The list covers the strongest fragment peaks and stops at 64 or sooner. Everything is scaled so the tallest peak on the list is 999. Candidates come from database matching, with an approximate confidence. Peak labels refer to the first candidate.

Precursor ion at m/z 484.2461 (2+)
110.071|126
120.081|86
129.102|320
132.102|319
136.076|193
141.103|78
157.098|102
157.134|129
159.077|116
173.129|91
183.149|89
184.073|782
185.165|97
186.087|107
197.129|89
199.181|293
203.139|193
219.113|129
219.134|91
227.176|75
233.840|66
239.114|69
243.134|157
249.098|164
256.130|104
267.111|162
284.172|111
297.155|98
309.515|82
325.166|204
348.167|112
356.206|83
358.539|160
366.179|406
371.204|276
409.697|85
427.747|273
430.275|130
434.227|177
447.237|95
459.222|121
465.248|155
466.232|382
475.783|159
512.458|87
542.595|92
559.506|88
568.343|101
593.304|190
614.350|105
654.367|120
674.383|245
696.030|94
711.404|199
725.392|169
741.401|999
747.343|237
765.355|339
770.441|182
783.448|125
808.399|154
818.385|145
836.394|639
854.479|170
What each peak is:
- y(1), 132.10
- y(2), 203.14
- b(2), 267.11
- b(3), 366.18
- b(4), 465.25
- b(5), 593.30
- b(5)^2+, 297.16
- b(7), 765.36
- b(8), 836.39
- b(2)-H2O, 249.10
- b(3)-H2O, 348.17
- b(4)-H2O, 447.24
- b(7)-H2O, 747.34
- b(8)-H2O, 818.39
- b(8)-H2O^2+, 409.70
- a(2), 239.11
- a(8), 808.40
- Imm-H, 110.07
Putative peptide: EHVVQGDAL
Probability: 0.99
PTMs: none | Molecular formula: C41H66N12O15 | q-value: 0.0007 | Protein: Glycerophosphocholine phosphodiesterase GPCPD1 (GPCPD1, Q9NPB8) | Protein positions: 240-248 | Species: Homo sapiens

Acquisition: The sample was taken from Homo sapiens. No protease was used to prepare these peptides. What were the spectra measured on? Orbitrap Ascend.